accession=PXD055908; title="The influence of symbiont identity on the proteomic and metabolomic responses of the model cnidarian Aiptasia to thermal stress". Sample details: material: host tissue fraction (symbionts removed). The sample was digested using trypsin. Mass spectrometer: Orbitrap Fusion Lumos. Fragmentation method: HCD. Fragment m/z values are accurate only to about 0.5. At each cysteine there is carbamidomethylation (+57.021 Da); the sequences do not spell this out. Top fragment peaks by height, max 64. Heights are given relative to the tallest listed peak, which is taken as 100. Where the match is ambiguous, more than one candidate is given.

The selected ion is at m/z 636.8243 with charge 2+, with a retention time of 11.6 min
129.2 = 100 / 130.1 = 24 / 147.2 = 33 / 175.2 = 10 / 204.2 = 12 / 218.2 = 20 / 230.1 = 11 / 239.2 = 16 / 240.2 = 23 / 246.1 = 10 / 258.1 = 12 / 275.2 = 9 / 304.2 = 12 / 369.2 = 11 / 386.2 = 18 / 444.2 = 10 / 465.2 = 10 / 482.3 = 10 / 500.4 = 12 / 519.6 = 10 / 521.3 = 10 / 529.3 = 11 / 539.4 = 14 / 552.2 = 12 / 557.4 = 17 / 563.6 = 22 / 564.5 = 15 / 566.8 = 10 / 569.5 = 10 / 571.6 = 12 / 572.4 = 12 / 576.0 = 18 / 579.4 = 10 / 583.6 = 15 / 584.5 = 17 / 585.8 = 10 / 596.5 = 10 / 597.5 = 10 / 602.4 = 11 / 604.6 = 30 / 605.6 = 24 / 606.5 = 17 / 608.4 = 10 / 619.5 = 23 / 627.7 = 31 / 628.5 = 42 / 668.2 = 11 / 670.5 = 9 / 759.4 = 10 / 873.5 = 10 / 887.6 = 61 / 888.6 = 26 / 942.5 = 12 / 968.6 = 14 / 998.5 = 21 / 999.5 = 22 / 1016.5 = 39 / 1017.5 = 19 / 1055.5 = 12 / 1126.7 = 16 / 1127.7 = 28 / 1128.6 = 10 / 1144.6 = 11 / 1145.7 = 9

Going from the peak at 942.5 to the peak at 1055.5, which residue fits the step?
It works out to 113.0, which fits leucine or isoleucine (L/I) (residue mass 113.1).

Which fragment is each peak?
147.2 y1
218.2 y2
887.6 y8
1016.5 y9
1144.6 y10
386.2 b3
942.5 b8
1055.5 b9
1126.7 b10
129.2 y1-H2O
998.5 y9-H2O
999.5 y9-NH3
239.2 b2-H2O
240.2 b2-NH3
369.2 b3-NH3
465.2 b4-H2O
627.7 p-H2O++
888.6 y8 isotope
1017.5 y9 isotope
1145.7 y10 isotope

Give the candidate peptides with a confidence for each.
KQEPTNDELAK (confident)

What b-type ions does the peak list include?
b3, b8, b9 and b10.